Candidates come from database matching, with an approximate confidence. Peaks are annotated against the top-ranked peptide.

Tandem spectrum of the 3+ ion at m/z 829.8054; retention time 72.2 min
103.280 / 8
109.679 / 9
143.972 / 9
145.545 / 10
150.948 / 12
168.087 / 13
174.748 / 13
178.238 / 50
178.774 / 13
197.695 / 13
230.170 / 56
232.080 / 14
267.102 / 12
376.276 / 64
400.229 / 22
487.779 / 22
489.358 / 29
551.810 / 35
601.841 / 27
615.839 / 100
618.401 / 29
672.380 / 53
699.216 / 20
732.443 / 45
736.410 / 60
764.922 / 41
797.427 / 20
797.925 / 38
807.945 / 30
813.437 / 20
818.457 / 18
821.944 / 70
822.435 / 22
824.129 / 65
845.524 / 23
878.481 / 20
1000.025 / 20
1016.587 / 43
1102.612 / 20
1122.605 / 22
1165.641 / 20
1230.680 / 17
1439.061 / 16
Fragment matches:
230.170,whole tag
376.276,y1+
487.779,b4++
489.358,y2+
551.810,b5++
615.839,b6++
618.401,y3+
672.380,b7++
732.443,y4+
736.410,b8++
764.922,b9++
821.944,b10++
824.129,parent-NH3+++
878.481,b11++
1000.025,b13++
1016.587,y7+
1102.612,b5+
1230.680,b6+
Call: [TMT6plex]-EK[TMT6plex]EEQQLQGNINELK[TMT6plex]
Estimated confidence: 0.99
Competing matches: n/a
Mods: a TMT 6/10/11-plex tag on the N-terminus, a TMT 6/10/11-plex tag on K2 and a TMT 6/10/11-plex tag on K15 | Formula: C99[13C]12H186N25[15N]3O35 | Theoretical neutral mass: 2486.3949 Da | Matched intensity: 63% | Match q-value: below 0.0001 | From protein: Early endosome antigen 1 (EEA1, A0ABI7XHW7) | Location: 958-972 | Taxon: Felis catus | Precursor neutral mass: 2486.394 Da

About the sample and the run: Biological source: Felis catus. The sample: material: kidney cortex. Proteins were subjected to digestion with trypsin. Measured on Orbitrap Fusion Lumos.